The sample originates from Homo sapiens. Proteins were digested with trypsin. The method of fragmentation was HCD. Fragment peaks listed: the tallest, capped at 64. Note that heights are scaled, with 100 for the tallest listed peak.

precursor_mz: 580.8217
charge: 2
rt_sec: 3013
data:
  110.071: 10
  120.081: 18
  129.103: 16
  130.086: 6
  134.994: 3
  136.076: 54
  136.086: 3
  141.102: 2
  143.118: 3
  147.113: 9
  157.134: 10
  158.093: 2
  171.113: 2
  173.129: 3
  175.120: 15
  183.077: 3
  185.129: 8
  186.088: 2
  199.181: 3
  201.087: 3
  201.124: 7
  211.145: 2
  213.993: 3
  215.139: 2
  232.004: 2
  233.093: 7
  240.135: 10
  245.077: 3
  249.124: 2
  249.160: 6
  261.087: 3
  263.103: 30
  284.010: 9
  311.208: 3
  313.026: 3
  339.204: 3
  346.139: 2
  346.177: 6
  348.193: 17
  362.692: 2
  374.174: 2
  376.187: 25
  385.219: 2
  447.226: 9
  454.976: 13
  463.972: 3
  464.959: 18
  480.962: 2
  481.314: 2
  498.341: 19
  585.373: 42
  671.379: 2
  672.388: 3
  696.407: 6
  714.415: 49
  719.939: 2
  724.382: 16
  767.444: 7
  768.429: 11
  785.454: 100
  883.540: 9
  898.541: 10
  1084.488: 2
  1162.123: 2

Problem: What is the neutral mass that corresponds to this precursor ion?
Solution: 1159.629 Da, where the mass equals 2 times (m/z − 1.00728).

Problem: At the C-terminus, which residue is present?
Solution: Arginine, i.e. R.

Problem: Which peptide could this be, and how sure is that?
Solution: [+42.0106]-GYIAESPILR
Match probability: 0.99
Alternative assignments: -

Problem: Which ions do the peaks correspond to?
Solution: 136.076 is imm(Y), 157.134 is int. IA-CO, 158.093 is y1-NH3, 175.120 is y1, 183.077 is int. AE-H2O, 185.129 is int. IA, 201.087 is int. AE, 211.145 is int. PI, 263.103 is b2, 348.193 is a3, 376.187 is b3, 447.226 is b4, 481.314 is y4-NH3, 498.341 is y4, 585.373 is y5, 696.407 is y6-H2O, 714.415 is y6, 767.444 is y7-H2O, 768.429 is y7-NH3, 785.454 is y7, 898.541 is y8

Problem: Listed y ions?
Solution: y1, y4, y5, y6, y7 and y8.